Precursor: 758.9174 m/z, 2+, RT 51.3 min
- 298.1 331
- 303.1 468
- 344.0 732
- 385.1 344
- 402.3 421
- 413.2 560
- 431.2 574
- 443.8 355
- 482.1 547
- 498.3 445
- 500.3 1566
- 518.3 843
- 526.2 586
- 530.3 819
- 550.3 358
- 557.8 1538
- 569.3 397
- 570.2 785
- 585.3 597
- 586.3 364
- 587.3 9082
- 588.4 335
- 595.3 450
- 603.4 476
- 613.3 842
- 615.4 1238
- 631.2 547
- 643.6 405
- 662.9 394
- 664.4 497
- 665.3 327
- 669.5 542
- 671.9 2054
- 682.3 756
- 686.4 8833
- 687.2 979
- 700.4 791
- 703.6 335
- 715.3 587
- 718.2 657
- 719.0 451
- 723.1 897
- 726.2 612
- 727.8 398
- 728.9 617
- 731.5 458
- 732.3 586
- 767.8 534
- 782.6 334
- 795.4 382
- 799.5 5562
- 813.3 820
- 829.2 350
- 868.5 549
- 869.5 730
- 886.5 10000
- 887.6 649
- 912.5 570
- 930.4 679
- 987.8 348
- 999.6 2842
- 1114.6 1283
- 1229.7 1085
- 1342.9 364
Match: SSLDDLSIVGQVKR [99%]
Chemical formula: C64H113N19O23
Intensity explained: 78%
Order not shown by the fragments: S1-L3, K13-R14
Fragment assignments:
303.1,y2
402.3,y3
530.3,y4
587.3,y5
686.4,y6
799.5,y7
886.5,y8
443.8,y8++
999.6,y9
1114.6,y10
557.8,y10++
1229.7,y11
615.4,y11++
518.3,b5
631.2,b6
718.2,b7
930.4,b9
569.3,y5-H2O
570.2,y5-NH3
669.5,y6-NH3
868.5,y8-H2O
869.5,y8-NH3
385.1,b4-H2O
613.3,b6-H2O
700.4,b7-H2O
813.3,b8-H2O
912.5,b9-H2O
603.4,a6
500.3,b5-H2O or y9++
671.9,y12++ or b13++
588.4,y5 isotope
887.6,y8 isotope

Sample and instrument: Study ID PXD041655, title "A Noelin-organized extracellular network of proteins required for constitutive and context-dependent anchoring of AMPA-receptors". The study covers Mus musculus and Rattus norvegicus. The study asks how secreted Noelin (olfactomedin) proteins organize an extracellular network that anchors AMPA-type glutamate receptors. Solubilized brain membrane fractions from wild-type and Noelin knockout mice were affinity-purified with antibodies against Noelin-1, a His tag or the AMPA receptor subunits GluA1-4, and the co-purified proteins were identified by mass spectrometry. Recorded for this sample: method: Orbitrap Elite, nanoLC-MS/MS, CID top-10, positive; genotype: wild type; treatment: affinity purification with anti-GluA1-4 antibody mix. The enzyme used for digestion was trypsin. The spectra were recorded with CID fragmentation. Expect fragment mass errors of up to 0.5 m/z.